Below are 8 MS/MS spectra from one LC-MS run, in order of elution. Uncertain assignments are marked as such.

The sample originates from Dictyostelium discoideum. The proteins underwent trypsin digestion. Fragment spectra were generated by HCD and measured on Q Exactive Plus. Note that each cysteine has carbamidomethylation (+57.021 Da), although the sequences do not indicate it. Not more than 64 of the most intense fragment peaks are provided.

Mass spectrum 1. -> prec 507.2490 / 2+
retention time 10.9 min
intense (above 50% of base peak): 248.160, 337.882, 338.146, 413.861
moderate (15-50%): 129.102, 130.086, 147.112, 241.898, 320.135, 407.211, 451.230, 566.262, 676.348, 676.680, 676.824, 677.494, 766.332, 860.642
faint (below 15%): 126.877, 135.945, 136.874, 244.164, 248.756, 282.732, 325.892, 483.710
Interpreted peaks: {"y1-H2O": 129.10, "y1-NH3": 130.09, "y1": 147.11, "y2": 248.16, "b3-H2O": 320.14, "b3": 338.15, "y7 2+": 407.21, "b4": 451.23, "y6": 676.35, "b7": 766.33}
Top hit: AEHLAEDTK
Est. probability: 90%
Alternatives: none close
Error: +0.9 ppm | Bond coverage: 5 of 8 | Neutral mass: 1012.483 Da | Stretches of unproven order: A1-E2, A5-D7

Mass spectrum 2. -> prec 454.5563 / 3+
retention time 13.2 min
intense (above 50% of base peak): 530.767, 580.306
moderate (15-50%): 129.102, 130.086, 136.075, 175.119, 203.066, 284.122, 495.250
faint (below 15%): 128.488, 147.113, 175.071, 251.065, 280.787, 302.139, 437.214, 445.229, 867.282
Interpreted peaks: {"imm. Y": 136.08, "a2": 175.07, "y1": 175.12, "b2": 203.07, "b3-H2O": 284.12, "b3": 302.14, "y8 2+": 495.25, "y9 2+": 530.77, "y10 2+": 580.31}
Top hit: DSVAYTEHAGRR
Est. probability: 90%
Alternatives: none close
Error: -1.0 ppm | Bond coverage: 4 of 11 | Neutral mass: 1360.647 Da | Stretches of unproven order: D1-S2, Y5-R11

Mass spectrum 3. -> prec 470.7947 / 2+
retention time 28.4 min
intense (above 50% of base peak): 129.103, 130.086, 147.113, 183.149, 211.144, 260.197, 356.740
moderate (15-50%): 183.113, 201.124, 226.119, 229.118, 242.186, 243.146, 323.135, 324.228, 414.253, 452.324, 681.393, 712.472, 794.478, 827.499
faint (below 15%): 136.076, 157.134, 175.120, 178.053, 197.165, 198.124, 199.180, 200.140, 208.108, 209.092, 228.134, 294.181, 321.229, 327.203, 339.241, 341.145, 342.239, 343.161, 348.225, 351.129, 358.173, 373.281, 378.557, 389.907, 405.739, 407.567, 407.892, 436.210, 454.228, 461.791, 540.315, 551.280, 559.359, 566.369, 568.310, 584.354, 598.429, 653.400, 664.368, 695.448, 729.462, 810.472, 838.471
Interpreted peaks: {"y1-H2O": 129.10, "y1-NH3": 130.09, "y1": 147.11, "a2": 200.14, "b2": 228.13, "y2-H2O": 242.19, "y2": 260.20, "internal PIK": 339.24, "b3": 343.16, "y6-H2O 2+": 348.23, "y7-NH3 2+": 405.74, "y7 2+": 414.25, "internal PIKI": 452.32, "p-H2O 2+": 461.79, "y5": 598.43, "a6": 653.40, "b6-NH3": 664.37, "b6": 681.39, "y6-H2O": 695.45, "b7": 794.48, "y7-NH3": 810.47, "y7": 827.50}
Top hit: INDPIKIK
Est. probability: 30%
Alternatives: KIYYLIK, 25%; KYLYILK, 5%
Different peptides fit this precursor.
Neutral mass: 939.575 Da

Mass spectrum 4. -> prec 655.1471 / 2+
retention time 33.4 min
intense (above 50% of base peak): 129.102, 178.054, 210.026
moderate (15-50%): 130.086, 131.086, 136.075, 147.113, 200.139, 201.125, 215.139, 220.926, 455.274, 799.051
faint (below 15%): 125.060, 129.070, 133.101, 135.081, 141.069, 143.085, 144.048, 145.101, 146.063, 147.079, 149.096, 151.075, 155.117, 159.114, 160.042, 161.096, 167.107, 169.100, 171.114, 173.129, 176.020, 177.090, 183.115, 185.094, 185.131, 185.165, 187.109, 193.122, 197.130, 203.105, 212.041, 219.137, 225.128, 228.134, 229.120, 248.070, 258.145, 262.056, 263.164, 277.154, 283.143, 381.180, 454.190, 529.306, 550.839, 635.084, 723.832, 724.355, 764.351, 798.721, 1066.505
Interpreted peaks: no ion series assigned
Top hit: none found
Neutral mass: 1308.280 Da

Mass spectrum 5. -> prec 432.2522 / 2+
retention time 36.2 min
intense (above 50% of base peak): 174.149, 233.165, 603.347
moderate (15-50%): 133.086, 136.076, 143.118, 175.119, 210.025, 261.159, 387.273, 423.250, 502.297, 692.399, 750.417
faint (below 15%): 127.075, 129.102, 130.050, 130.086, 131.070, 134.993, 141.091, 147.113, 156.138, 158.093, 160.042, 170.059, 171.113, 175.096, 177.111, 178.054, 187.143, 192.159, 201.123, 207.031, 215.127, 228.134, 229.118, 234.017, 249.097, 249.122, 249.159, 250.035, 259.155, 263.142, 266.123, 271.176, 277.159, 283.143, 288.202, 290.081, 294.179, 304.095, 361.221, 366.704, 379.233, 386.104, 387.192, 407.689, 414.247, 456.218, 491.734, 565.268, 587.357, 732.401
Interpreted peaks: {"y1-NH3": 158.09, "y1": 175.12, "a2": 233.17, "internal FT": 249.12, "b2": 261.16, "y2-NH3": 271.18, "y2": 288.20, "y6-H2O 2+": 366.70, "y3": 387.27, "p-H2O 2+": 423.25, "y4": 502.30, "y5": 603.35, "y6-H2O": 732.40, "y6": 750.42}
Top hit: LFTDVLR
Est. probability: 98%
Alternatives: none close
Error: -1.6 ppm | Bond coverage: 6 of 6 | Neutral mass: 862.490 Da | Stretches of unproven order: none

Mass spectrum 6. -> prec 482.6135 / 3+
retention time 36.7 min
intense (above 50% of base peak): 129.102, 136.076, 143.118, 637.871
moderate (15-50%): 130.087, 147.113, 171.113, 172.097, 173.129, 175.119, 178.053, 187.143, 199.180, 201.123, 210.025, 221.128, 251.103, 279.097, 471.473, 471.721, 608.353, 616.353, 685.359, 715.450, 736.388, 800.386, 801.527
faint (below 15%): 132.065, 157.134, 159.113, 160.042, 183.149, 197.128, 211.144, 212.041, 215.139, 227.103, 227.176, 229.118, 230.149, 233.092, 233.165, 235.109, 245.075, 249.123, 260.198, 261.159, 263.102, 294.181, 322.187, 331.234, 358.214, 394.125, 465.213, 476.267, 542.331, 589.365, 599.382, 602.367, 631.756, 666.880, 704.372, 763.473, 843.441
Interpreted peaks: {"y1-H2O": 129.10, "y1-NH3": 130.09, "y1": 147.11, "y3 2+": 187.14, "b2-H2O": 197.13, "b2": 215.14, "y2": 260.20, "y5": 599.38, "y10 2+": 616.35, "y11 2+": 666.88, "y7": 843.44}
Top hit: ITIFKEDPELLK
Est. probability: 90%
Alternatives: none close
Error: +0.6 ppm | Bond coverage: 7 of 11 | Neutral mass: 1444.819 Da | Stretches of unproven order: I3-K5, E6-D7, P8-E9

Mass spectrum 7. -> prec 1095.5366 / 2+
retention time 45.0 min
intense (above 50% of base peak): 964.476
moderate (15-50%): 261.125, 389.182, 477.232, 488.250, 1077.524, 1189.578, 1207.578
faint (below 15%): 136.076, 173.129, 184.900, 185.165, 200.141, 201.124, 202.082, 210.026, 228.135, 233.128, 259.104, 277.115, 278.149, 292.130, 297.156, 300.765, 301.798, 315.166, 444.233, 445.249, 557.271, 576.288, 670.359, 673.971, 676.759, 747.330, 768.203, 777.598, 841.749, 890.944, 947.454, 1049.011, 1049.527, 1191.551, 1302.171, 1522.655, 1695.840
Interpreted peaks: no ion series assigned
Top hit: no reliable match
Neutral mass: 2189.059 Da

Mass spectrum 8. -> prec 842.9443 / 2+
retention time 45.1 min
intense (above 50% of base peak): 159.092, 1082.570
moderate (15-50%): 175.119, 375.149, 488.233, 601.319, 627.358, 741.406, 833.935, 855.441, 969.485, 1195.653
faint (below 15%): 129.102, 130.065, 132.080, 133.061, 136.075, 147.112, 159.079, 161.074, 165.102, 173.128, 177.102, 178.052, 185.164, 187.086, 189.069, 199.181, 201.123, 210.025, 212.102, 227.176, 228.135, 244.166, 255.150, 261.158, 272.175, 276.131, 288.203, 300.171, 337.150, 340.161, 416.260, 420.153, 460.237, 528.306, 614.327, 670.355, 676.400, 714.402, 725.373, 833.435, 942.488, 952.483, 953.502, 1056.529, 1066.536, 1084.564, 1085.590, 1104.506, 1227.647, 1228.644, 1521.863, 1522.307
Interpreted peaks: no ion series assigned
Top hit: not identified
Neutral mass: 1683.874 Da